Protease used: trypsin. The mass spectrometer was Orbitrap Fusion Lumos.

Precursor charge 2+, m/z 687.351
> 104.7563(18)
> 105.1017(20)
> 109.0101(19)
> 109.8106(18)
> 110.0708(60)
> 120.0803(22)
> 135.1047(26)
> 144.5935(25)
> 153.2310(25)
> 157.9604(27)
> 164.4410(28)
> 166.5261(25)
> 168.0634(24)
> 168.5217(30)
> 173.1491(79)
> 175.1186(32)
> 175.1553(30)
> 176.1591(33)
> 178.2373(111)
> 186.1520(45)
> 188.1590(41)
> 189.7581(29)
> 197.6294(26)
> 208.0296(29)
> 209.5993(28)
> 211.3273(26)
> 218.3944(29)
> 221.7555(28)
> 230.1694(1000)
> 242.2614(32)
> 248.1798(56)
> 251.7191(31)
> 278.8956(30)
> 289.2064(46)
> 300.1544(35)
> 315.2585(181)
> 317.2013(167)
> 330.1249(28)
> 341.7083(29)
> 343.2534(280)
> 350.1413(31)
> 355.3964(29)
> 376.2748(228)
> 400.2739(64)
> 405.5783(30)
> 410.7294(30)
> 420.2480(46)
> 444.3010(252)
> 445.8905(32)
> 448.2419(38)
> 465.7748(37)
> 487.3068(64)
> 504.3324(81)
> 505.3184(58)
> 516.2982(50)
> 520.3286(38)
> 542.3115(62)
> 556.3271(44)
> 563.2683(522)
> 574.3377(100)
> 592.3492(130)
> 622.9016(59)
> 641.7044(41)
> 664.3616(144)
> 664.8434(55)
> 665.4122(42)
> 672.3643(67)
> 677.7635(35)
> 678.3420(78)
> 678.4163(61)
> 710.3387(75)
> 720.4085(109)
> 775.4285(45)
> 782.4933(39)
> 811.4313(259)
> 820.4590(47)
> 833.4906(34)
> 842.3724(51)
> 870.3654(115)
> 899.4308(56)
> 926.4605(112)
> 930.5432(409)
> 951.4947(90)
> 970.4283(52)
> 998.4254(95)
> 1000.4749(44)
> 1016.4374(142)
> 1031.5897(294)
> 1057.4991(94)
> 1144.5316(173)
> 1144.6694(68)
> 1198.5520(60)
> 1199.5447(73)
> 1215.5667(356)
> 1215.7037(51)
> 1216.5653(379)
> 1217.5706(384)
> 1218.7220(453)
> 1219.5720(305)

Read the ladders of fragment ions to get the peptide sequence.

A precursor at m/z 687.351 with charge 2+ means a neutral mass of 1372.687 Da.

y series | from C-terminus | start H2O + H+ (19.018):
y1 376.2748: +357.2570 = K(+229.16)
y2 504.3324: +128.0576 = Q
y3 664.3616: +160.0292 = C(+57.02)
y4 811.4313: +147.0697 = F
y5 926.4605: +115.0292 = D
y6 1057.4991: +131.0386 = M
What remains between the final y ion and the whole peptide (MH+)? 316.20 = S with the terminal +229.16

b ions: N-terminus first, starting mass one proton (1.007):
b1 317.2013: +316.1940 = S with the terminal +229.16
b2 448.2419: +131.0406 = M
b3 563.2683: +115.0264 = D
b4 710.3387: +147.0704 = F
b5 870.3654: +160.0267 = C(+57.02)
b6 998.4254: +128.0600 = Q
From the last b ion to the whole peptide (MH+ - H2O): 357.26 = K(+229.16)

[TMT6plex]-SMDFC[Carbamidomethyl]QK[TMT6plex], calculated mass 1372.688 Da, is the peptide that was matched.

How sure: 99%
Peak annotations: intact tag (230.17); b3 (563.27); y4 (811.43); y1 (376.27); b1 (317.20); y3 (664.36); b5 (870.37); y5 (926.46); b6 (998.43); y6 (1057.50); y2 (504.33); prec-18^2 (678.34); b4 (710.34); y2-17 (487.31); a6 (970.43); a5 (842.37); a2 (420.25); a1 (289.21); b2 (448.24); F immonium (120.08)